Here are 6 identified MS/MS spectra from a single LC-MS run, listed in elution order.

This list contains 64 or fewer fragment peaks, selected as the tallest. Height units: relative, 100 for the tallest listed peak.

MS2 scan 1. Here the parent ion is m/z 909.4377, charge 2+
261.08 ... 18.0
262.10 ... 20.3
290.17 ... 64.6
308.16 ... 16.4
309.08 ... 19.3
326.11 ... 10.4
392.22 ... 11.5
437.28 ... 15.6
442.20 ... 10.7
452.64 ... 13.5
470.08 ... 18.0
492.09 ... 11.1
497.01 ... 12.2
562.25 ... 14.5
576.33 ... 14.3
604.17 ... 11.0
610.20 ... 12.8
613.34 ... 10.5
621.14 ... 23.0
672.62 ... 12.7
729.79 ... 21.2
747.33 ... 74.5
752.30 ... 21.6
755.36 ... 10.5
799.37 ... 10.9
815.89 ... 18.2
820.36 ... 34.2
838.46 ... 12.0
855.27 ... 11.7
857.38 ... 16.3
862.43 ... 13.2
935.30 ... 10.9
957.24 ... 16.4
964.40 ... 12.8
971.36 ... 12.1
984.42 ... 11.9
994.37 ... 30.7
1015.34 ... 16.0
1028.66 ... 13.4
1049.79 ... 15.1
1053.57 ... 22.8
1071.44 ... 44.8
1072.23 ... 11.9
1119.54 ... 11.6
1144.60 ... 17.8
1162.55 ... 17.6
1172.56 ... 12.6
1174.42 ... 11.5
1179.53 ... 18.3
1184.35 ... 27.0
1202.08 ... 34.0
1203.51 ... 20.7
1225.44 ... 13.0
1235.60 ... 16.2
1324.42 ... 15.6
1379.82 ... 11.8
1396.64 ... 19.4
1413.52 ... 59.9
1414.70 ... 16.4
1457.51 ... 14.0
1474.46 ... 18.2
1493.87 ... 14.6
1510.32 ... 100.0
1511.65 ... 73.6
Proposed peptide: GIHPTQISESFNEC[+57.0215]AK
Conf.: strong
Interpreted peaks:
261.08 ... 18.0 "n/a"
262.10 ... 20.3 "n/a"
290.17 ... 64.6 "b3-H2O+"
308.16 ... 16.4 "b3+"
309.08 ... 19.3 "n/a"
326.11 ... 10.4 "n/a"
392.22 ... 11.5 "n/a"
437.28 ... 15.6 "n/a"
442.20 ... 10.7 "n/a"
452.64 ... 13.5 "n/a"
470.08 ... 18.0 "n/a"
492.09 ... 11.1 "n/a"
497.01 ... 12.2 "n/a"
562.25 ... 14.5 "n/a"
576.33 ... 14.3 "n/a"
604.17 ... 11.0 "y5-NH3+"
610.20 ... 12.8 "n/a"
613.34 ... 10.5 "n/a"
621.14 ... 23.0 "y5+"
672.62 ... 12.7 "n/a"
729.79 ... 21.2 "n/a"
747.33 ... 74.5 "b7+"
752.30 ... 21.6 "n/a"
755.36 ... 10.5 "n/a"
799.37 ... 10.9 "n/a"
815.89 ... 18.2 "n/a"
820.36 ... 34.2 "n/a"
838.46 ... 12.0 "n/a"
855.27 ... 11.7 "y7+"
857.38 ... 16.3 "n/a"
862.43 ... 13.2 "n/a"
935.30 ... 10.9 "n/a"
957.24 ... 16.4 "n/a"
964.40 ... 12.8 "n/a"
971.36 ... 12.1 "n/a"
984.42 ... 11.9 "y8+"
994.37 ... 30.7 "n/a"
1015.34 ... 16.0 "n/a"
1028.66 ... 13.4 "n/a"
1049.79 ... 15.1 "n/a"
1053.57 ... 22.8 "n/a"
1071.44 ... 44.8 "y9+"
1072.23 ... 11.9 "n/a"
1119.54 ... 11.6 "n/a"
1144.60 ... 17.8 "n/a"
1162.55 ... 17.6 "n/a"
1172.56 ... 12.6 "n/a"
1174.42 ... 11.5 "n/a"
1179.53 ... 18.3 "b11-H2O+"
1184.35 ... 27.0 "y10+"
1202.08 ... 34.0 "n/a"
1203.51 ... 20.7 "n/a"
1225.44 ... 13.0 "n/a"
1235.60 ... 16.2 "n/a"
1324.42 ... 15.6 "n/a"
1379.82 ... 11.8 "n/a"
1396.64 ... 19.4 "n/a"
1413.52 ... 59.9 "y12+"
1414.70 ... 16.4 "y12+ M+1"
1457.51 ... 14.0 "n/a"
1474.46 ... 18.2 "n/a"
1493.87 ... 14.6 "n/a"
1510.32 ... 100.0 "n/a"
1511.65 ... 73.6 "n/a"

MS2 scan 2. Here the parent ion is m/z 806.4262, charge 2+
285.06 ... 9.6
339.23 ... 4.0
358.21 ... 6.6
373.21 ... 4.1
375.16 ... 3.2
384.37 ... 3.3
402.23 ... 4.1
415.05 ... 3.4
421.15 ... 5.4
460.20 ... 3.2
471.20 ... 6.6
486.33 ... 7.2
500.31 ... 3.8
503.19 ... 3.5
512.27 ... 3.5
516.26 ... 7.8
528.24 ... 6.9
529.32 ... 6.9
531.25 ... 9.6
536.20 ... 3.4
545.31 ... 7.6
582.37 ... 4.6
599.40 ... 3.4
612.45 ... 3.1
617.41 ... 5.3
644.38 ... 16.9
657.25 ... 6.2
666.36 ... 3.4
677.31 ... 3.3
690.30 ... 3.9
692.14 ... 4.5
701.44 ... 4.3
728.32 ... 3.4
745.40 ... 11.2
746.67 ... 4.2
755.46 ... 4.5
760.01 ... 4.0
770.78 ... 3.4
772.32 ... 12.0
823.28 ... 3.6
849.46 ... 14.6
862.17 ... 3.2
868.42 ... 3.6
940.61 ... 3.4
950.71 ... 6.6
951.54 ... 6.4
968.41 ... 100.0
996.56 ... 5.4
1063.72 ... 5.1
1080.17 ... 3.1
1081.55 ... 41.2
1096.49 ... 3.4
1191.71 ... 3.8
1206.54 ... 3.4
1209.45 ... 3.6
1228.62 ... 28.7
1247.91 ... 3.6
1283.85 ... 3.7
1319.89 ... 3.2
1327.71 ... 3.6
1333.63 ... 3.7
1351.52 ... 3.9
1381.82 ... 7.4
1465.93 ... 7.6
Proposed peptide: GVQVFLPVDHVC[+57.0215]NK
Conf.: very strong
Interpreted peaks:
285.06 ... 9.6 "b3+"
339.23 ... 4.0 "n/a"
358.21 ... 6.6 "n/a"
373.21 ... 4.1 "n/a"
375.16 ... 3.2 "n/a"
384.37 ... 3.3 "n/a"
402.23 ... 4.1 "n/a"
415.05 ... 3.4 "n/a"
421.15 ... 5.4 "y3+"
460.20 ... 3.2 "n/a"
471.20 ... 6.6 "n/a"
486.33 ... 7.2 "n/a"
500.31 ... 3.8 "n/a"
503.19 ... 3.5 "n/a"
512.27 ... 3.5 "n/a"
516.26 ... 7.8 "n/a"
528.24 ... 6.9 "n/a"
529.32 ... 6.9 "n/a"
531.25 ... 9.6 "b5+"
536.20 ... 3.4 "n/a"
545.31 ... 7.6 "n/a"
582.37 ... 4.6 "n/a"
599.40 ... 3.4 "n/a"
612.45 ... 3.1 "n/a"
617.41 ... 5.3 "n/a"
644.38 ... 16.9 "b6+"
657.25 ... 6.2 "y5+"
666.36 ... 3.4 "n/a"
677.31 ... 3.3 "n/a"
690.30 ... 3.9 "n/a"
692.14 ... 4.5 "n/a"
701.44 ... 4.3 "n/a"
728.32 ... 3.4 "y12++"
745.40 ... 11.2 "n/a"
746.67 ... 4.2 "n/a"
755.46 ... 4.5 "n/a"
760.01 ... 4.0 "n/a"
770.78 ... 3.4 "n/a"
772.32 ... 12.0 "y6+"
823.28 ... 3.6 "n/a"
849.46 ... 14.6 "n/a"
862.17 ... 3.2 "n/a"
868.42 ... 3.6 "n/a"
940.61 ... 3.4 "n/a"
950.71 ... 6.6 "n/a"
951.54 ... 6.4 "n/a"
968.41 ... 100.0 "y8+"
996.56 ... 5.4 "n/a"
1063.72 ... 5.1 "n/a"
1080.17 ... 3.1 "n/a"
1081.55 ... 41.2 "y9+"
1096.49 ... 3.4 "n/a"
1191.71 ... 3.8 "b11+"
1206.54 ... 3.4 "n/a"
1209.45 ... 3.6 "n/a"
1228.62 ... 28.7 "y10+"
1247.91 ... 3.6 "n/a"
1283.85 ... 3.7 "n/a"
1319.89 ... 3.2 "n/a"
1327.71 ... 3.6 "y11+"
1333.63 ... 3.7 "b12-H2O+"
1351.52 ... 3.9 "b12+"
1381.82 ... 7.4 "n/a"
1465.93 ... 7.6 "n/a"

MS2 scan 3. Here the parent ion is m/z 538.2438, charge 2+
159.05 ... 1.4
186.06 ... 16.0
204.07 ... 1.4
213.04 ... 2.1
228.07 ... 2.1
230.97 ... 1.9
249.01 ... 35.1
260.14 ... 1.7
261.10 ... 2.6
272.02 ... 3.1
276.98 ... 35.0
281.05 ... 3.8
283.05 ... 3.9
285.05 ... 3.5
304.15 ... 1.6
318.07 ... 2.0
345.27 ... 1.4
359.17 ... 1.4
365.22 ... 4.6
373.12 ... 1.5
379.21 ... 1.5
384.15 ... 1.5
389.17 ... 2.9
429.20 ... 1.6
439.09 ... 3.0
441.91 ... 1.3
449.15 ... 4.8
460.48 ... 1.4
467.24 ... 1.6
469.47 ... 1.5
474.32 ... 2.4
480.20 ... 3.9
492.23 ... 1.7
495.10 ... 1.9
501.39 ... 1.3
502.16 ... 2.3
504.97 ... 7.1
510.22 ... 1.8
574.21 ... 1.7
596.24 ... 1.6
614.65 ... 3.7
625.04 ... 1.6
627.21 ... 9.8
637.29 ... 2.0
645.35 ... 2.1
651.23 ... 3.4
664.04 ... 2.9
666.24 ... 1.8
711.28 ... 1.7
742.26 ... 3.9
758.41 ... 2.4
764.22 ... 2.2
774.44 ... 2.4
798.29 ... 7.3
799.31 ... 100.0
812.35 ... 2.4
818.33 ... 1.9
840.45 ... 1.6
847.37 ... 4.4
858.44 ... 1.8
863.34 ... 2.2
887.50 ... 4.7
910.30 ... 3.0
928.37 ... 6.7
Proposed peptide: FEGDFDFAK
Conf.: very strong
Interpreted peaks:
159.05 ... 1.4 "n/a"
186.06 ... 16.0 "n/a"
204.07 ... 1.4 "n/a"
213.04 ... 2.1 "n/a"
228.07 ... 2.1 "n/a"
230.97 ... 1.9 "n/a"
249.01 ... 35.1 "a2+"
260.14 ... 1.7 "n/a"
261.10 ... 2.6 "n/a"
272.02 ... 3.1 "n/a"
276.98 ... 35.0 "b2+"
281.05 ... 3.8 "n/a"
283.05 ... 3.9 "n/a"
285.05 ... 3.5 "n/a"
304.15 ... 1.6 "n/a"
318.07 ... 2.0 "n/a"
345.27 ... 1.4 "n/a"
359.17 ... 1.4 "n/a"
365.22 ... 4.6 "y3+"
373.12 ... 1.5 "n/a"
379.21 ... 1.5 "n/a"
384.15 ... 1.5 "n/a"
389.17 ... 2.9 "n/a"
429.20 ... 1.6 "n/a"
439.09 ... 3.0 "n/a"
441.91 ... 1.3 "n/a"
449.15 ... 4.8 "b4+"
460.48 ... 1.4 "n/a"
467.24 ... 1.6 "n/a"
469.47 ... 1.5 "n/a"
474.32 ... 2.4 "n/a"
480.20 ... 3.9 "y4+"
492.23 ... 1.7 "n/a"
495.10 ... 1.9 "n/a"
501.39 ... 1.3 "n/a"
502.16 ... 2.3 "n/a"
504.97 ... 7.1 "n/a"
510.22 ... 1.8 "n/a"
574.21 ... 1.7 "n/a"
596.24 ... 1.6 "n/a"
614.65 ... 3.7 "n/a"
625.04 ... 1.6 "n/a"
627.21 ... 9.8 "y5+"
637.29 ... 2.0 "n/a"
645.35 ... 2.1 "n/a"
651.23 ... 3.4 "n/a"
664.04 ... 2.9 "n/a"
666.24 ... 1.8 "n/a"
711.28 ... 1.7 "n/a"
742.26 ... 3.9 "y6+"
758.41 ... 2.4 "n/a"
764.22 ... 2.2 "n/a"
774.44 ... 2.4 "n/a"
798.29 ... 7.3 "n/a"
799.31 ... 100.0 "y7+"
812.35 ... 2.4 "n/a"
818.33 ... 1.9 "n/a"
840.45 ... 1.6 "n/a"
847.37 ... 4.4 "n/a"
858.44 ... 1.8 "n/a"
863.34 ... 2.2 "n/a"
887.50 ... 4.7 "n/a"
910.30 ... 3.0 "y8-H2O+"
928.37 ... 6.7 "y8+"

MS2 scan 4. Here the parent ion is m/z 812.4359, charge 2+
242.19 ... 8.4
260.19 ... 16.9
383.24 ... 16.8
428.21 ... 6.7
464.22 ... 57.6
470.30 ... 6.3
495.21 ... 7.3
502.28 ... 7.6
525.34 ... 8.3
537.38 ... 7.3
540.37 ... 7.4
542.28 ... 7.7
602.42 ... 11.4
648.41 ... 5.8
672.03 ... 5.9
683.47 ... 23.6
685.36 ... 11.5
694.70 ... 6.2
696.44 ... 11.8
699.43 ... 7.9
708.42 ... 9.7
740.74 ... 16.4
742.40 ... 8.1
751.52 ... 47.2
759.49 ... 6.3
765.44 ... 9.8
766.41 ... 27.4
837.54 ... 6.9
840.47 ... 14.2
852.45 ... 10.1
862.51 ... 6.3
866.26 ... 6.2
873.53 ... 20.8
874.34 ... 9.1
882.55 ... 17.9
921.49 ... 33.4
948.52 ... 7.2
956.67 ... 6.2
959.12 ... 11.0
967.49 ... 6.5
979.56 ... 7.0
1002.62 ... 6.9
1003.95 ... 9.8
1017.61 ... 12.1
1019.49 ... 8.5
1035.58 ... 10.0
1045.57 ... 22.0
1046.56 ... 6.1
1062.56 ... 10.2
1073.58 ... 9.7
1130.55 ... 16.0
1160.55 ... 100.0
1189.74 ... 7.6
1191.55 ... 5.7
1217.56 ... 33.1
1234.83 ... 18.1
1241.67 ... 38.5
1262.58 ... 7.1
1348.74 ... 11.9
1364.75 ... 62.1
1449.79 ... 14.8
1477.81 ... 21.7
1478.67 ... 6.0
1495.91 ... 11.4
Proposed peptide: LLRPAAEMYDGFLK
Conf.: very strong
Interpreted peaks:
242.19 ... 8.4 "y2-H2O+"
260.19 ... 16.9 "y2+"
383.24 ... 16.8 "b3+"
428.21 ... 6.7 "y7-H2O++"
464.22 ... 57.6 "y4+"
470.30 ... 6.3 "n/a"
495.21 ... 7.3 "n/a"
502.28 ... 7.6 "n/a"
525.34 ... 8.3 "n/a"
537.38 ... 7.3 "y9++"
540.37 ... 7.4 "n/a"
542.28 ... 7.7 "n/a"
602.42 ... 11.4 "n/a"
648.41 ... 5.8 "n/a"
672.03 ... 5.9 "n/a"
683.47 ... 23.6 "n/a"
685.36 ... 11.5 "n/a"
694.70 ... 6.2 "n/a"
696.44 ... 11.8 "n/a"
699.43 ... 7.9 "y12++"
708.42 ... 9.7 "n/a"
740.74 ... 16.4 "n/a"
742.40 ... 8.1 "y6+"
751.52 ... 47.2 "b7+"
759.49 ... 6.3 "n/a"
765.44 ... 9.8 "n/a"
766.41 ... 27.4 "n/a"
837.54 ... 6.9 "n/a"
840.47 ... 14.2 "n/a"
852.45 ... 10.1 "n/a"
862.51 ... 6.3 "n/a"
866.26 ... 6.2 "n/a"
873.53 ... 20.8 "y7+"
874.34 ... 9.1 "y7+ M+1"
882.55 ... 17.9 "b8+"
921.49 ... 33.4 "n/a"
948.52 ... 7.2 "n/a"
956.67 ... 6.2 "n/a"
959.12 ... 11.0 "n/a"
967.49 ... 6.5 "n/a"
979.56 ... 7.0 "n/a"
1002.62 ... 6.9 "y8+"
1003.95 ... 9.8 "n/a"
1017.61 ... 12.1 "a9+"
1019.49 ... 8.5 "n/a"
1035.58 ... 10.0 "n/a"
1045.57 ... 22.0 "b9+"
1046.56 ... 6.1 "b9+ M+1"
1062.56 ... 10.2 "n/a"
1073.58 ... 9.7 "y9+"
1130.55 ... 16.0 "n/a"
1160.55 ... 100.0 "b10+"
1189.74 ... 7.6 "a11+"
1191.55 ... 5.7 "n/a"
1217.56 ... 33.1 "b11+"
1234.83 ... 18.1 "n/a"
1241.67 ... 38.5 "y11+"
1262.58 ... 7.1 "n/a"
1348.74 ... 11.9 "n/a"
1364.75 ... 62.1 "b12+"
1449.79 ... 14.8 "a13+"
1477.81 ... 21.7 "b13+"
1478.67 ... 6.0 "b13+ M+1"
1495.91 ... 11.4 "n/a"

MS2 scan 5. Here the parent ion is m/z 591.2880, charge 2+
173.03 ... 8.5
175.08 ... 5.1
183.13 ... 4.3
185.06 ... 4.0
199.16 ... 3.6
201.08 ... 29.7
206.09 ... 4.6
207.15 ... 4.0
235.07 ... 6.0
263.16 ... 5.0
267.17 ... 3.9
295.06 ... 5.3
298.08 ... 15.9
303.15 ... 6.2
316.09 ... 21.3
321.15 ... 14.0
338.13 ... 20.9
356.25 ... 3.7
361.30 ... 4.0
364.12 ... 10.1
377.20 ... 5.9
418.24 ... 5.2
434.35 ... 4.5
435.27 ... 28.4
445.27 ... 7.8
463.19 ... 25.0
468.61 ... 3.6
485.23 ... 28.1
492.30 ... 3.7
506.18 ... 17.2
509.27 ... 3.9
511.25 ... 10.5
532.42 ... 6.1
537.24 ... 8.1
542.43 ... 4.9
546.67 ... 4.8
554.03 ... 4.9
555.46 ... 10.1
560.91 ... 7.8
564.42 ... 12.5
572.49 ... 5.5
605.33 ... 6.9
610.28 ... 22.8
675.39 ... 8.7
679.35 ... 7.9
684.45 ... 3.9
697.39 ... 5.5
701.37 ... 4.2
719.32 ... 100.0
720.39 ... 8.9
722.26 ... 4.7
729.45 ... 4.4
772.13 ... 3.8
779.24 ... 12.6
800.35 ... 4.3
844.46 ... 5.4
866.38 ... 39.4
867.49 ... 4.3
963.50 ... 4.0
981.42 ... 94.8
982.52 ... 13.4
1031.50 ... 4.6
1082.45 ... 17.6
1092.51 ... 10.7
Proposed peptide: VTDFFSFYR
Conf.: very strong
Interpreted peaks:
173.03 ... 8.5 "a2+"
175.08 ... 5.1 "y1+"
183.13 ... 4.3 "b2-H2O+"
185.06 ... 4.0 "n/a"
199.16 ... 3.6 "n/a"
201.08 ... 29.7 "b2+"
206.09 ... 4.6 "n/a"
207.15 ... 4.0 "n/a"
235.07 ... 6.0 "n/a"
263.16 ... 5.0 "n/a"
267.17 ... 3.9 "n/a"
295.06 ... 5.3 "n/a"
298.08 ... 15.9 "b3-H2O+"
303.15 ... 6.2 "n/a"
316.09 ... 21.3 "b3+"
321.15 ... 14.0 "y2-NH3+"
338.13 ... 20.9 "y2+"
356.25 ... 3.7 "n/a"
361.30 ... 4.0 "n/a"
364.12 ... 10.1 "n/a"
377.20 ... 5.9 "n/a"
418.24 ... 5.2 "n/a"
434.35 ... 4.5 "n/a"
435.27 ... 28.4 "n/a"
445.27 ... 7.8 "b4-H2O+"
463.19 ... 25.0 "b4+"
468.61 ... 3.6 "n/a"
485.23 ... 28.1 "y3+"
492.30 ... 3.7 "n/a"
506.18 ... 17.2 "n/a"
509.27 ... 3.9 "n/a"
511.25 ... 10.5 "n/a"
532.42 ... 6.1 "n/a"
537.24 ... 8.1 "n/a"
542.43 ... 4.9 "n/a"
546.67 ... 4.8 "n/a"
554.03 ... 4.9 "n/a"
555.46 ... 10.1 "n/a"
560.91 ... 7.8 "n/a"
564.42 ... 12.5 "n/a"
572.49 ... 5.5 "n/a"
605.33 ... 6.9 "n/a"
610.28 ... 22.8 "b5+"
675.39 ... 8.7 "n/a"
679.35 ... 7.9 "b6-H2O+"
684.45 ... 3.9 "n/a"
697.39 ... 5.5 "b6+"
701.37 ... 4.2 "y5-H2O+"
719.32 ... 100.0 "y5+"
720.39 ... 8.9 "y5+ M+1"
722.26 ... 4.7 "n/a"
729.45 ... 4.4 "n/a"
772.13 ... 3.8 "n/a"
779.24 ... 12.6 "n/a"
800.35 ... 4.3 "n/a"
844.46 ... 5.4 "b7+"
866.38 ... 39.4 "y6+"
867.49 ... 4.3 "y6+ M+1"
963.50 ... 4.0 "y7-H2O+"
981.42 ... 94.8 "y7+"
982.52 ... 13.4 "y7+ M+1"
1031.50 ... 4.6 "n/a"
1082.45 ... 17.6 "y8+"
1092.51 ... 10.7 "n/a"

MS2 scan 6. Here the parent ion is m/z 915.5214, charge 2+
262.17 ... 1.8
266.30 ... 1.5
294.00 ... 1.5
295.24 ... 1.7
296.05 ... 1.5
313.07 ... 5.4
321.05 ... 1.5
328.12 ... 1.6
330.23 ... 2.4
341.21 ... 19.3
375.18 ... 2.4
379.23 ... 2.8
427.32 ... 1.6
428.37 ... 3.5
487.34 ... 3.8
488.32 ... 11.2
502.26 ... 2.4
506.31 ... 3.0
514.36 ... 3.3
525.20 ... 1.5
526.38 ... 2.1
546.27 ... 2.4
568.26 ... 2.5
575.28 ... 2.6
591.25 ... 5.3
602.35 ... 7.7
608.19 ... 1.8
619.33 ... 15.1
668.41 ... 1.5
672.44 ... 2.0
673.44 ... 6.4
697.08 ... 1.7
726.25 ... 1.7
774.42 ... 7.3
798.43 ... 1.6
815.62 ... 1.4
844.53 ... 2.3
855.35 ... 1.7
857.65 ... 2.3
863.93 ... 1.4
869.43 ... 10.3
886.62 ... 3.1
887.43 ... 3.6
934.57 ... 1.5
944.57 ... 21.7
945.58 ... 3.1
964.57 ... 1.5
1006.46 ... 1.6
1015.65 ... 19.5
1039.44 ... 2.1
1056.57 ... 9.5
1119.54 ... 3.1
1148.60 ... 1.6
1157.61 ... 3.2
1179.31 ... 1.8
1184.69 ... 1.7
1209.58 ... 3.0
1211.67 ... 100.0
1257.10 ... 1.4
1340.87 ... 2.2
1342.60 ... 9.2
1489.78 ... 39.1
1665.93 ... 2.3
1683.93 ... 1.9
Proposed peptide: NLIFMPVAGLTGENLIK
Conf.: very strong
Interpreted peaks:
262.17 ... 1.8 "n/a"
266.30 ... 1.5 "n/a"
294.00 ... 1.5 "n/a"
295.24 ... 1.7 "n/a"
296.05 ... 1.5 "n/a"
313.07 ... 5.4 "a3+"
321.05 ... 1.5 "n/a"
328.12 ... 1.6 "n/a"
330.23 ... 2.4 "n/a"
341.21 ... 19.3 "b3+"
375.18 ... 2.4 "n/a"
379.23 ... 2.8 "n/a"
427.32 ... 1.6 "n/a"
428.37 ... 3.5 "n/a"
487.34 ... 3.8 "y4+"
488.32 ... 11.2 "b4+"
502.26 ... 2.4 "n/a"
506.31 ... 3.0 "n/a"
514.36 ... 3.3 "n/a"
525.20 ... 1.5 "n/a"
526.38 ... 2.1 "n/a"
546.27 ... 2.4 "n/a"
568.26 ... 2.5 "n/a"
575.28 ... 2.6 "n/a"
591.25 ... 5.3 "a5+"
602.35 ... 7.7 "b5-NH3+"
608.19 ... 1.8 "n/a"
619.33 ... 15.1 "b5+"
668.41 ... 1.5 "n/a"
672.44 ... 2.0 "n/a"
673.44 ... 6.4 "y6+"
697.08 ... 1.7 "n/a"
726.25 ... 1.7 "n/a"
774.42 ... 7.3 "y7+"
798.43 ... 1.6 "b7-NH3+"
815.62 ... 1.4 "n/a"
844.53 ... 2.3 "n/a"
855.35 ... 1.7 "n/a"
857.65 ... 2.3 "n/a"
863.93 ... 1.4 "n/a"
869.43 ... 10.3 "b8-NH3+"
886.62 ... 3.1 "b8+"
887.43 ... 3.6 "y8+"
934.57 ... 1.5 "n/a"
944.57 ... 21.7 "y9+"
945.58 ... 3.1 "y9+ M+1"
964.57 ... 1.5 "n/a"
1006.46 ... 1.6 "n/a"
1015.65 ... 19.5 "y10+"
1039.44 ... 2.1 "b10-NH3+"
1056.57 ... 9.5 "b10+"
1119.54 ... 3.1 "n/a"
1148.60 ... 1.6 "n/a"
1157.61 ... 3.2 "b11+"
1179.31 ... 1.8 "n/a"
1184.69 ... 1.7 "n/a"
1209.58 ... 3.0 "n/a"
1211.67 ... 100.0 "y12+"
1257.10 ... 1.4 "n/a"
1340.87 ... 2.2 "n/a"
1342.60 ... 9.2 "y13+"
1489.78 ... 39.1 "y14+"
1665.93 ... 2.3 "b16-H2O+"
1683.93 ... 1.9 "b16+"

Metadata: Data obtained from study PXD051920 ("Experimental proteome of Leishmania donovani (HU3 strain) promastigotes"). Sample from Leishmania donovani. Experimental condition: strain: HU3; material: promastigote cells; time: mid-logarithmic growth phase; medium: RPMI with 10% fetal bovine serum and hemin. Digest: trypsin. The data come from LTQ Orbitrap Velos. Fragment m/z values are accurate only to about 0.5.